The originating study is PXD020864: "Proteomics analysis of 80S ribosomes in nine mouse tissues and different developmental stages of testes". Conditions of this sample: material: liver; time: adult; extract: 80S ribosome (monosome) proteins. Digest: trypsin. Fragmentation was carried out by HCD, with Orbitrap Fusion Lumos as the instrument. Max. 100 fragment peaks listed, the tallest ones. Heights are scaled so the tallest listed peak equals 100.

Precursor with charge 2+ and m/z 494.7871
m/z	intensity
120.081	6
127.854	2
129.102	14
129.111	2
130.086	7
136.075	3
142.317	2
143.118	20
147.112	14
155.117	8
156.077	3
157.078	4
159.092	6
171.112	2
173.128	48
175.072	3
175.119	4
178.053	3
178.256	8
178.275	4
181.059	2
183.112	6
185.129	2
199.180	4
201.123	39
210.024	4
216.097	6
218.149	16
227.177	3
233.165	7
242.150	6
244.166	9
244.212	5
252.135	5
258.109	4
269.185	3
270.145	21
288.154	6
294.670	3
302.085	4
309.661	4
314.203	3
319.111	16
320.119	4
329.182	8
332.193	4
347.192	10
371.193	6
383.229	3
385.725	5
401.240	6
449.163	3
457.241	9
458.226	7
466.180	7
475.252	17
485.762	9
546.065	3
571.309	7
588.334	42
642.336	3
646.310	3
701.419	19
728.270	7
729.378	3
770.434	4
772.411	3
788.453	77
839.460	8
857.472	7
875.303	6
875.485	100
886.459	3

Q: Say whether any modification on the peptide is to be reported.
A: Negative.

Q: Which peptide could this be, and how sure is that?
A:
1. ISSLLQEAK (confidence 99%)

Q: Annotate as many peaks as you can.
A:
ion	m/z
y8	875.49
y7	788.45
a2	173.13
y5	588.33
b2	201.12
b3-H2O	270.15
y6	701.42
y4	475.25
y2	218.15
y1	147.11
y1-H2O	129.10
y3	347.19
y4-H2O	457.24
y3-H2O	329.18
y4-NH3	458.23
y5-NH3	571.31
y8-H2O	857.47
y1-NH3	130.09
b2-H2O	183.11
b4	401.24
b3	288.15
internal LQ	242.15
internal LQE	371.19
y7-H2O^2	385.73
y7-H2O	770.43
internal QE	258.11
internal LL-CO	199.18
b4-H2O	383.23
internal SS	175.07
y5^2	294.67
internal LL	227.18

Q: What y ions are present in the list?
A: y1, y2, y3, y4, y5, y6, y7 and y8.